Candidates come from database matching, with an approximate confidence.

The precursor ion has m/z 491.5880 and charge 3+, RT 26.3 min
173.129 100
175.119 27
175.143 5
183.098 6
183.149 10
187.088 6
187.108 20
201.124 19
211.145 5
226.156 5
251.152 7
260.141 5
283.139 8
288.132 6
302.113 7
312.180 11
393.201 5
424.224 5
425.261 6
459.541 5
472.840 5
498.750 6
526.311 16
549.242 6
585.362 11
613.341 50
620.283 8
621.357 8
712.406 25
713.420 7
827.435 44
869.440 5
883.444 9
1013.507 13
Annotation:
y1 175.12
y2 312.18
y3 425.26
y4 526.31
y5 613.34
y6 712.41
y7 827.44
y8 1013.51
b2 201.12
y8-NH3²⁺ 498.75
a2 173.13
int(VS) 187.11
int(LH) 251.15
int(TW-CO) 260.14
int(TW) 288.13
int(WD) 302.11
Leading candidate: SLTGTWDVSTLHR [firm]
Modifications: none
Calculated mass: 1471.7419 Da
Precursor error: +0.2 ppm
Share of listed intensity explained: 75%
Cleavages seen: 9 of 12

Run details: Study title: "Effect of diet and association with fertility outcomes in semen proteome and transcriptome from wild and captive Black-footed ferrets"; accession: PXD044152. Organism: Mustela nigripes. The sample: material: semen (pooled by diet group); method: C18 nanoLC 60 min, Orbitrap Exploris 480, data-dependent acquisition. The sample was digested using trypsin.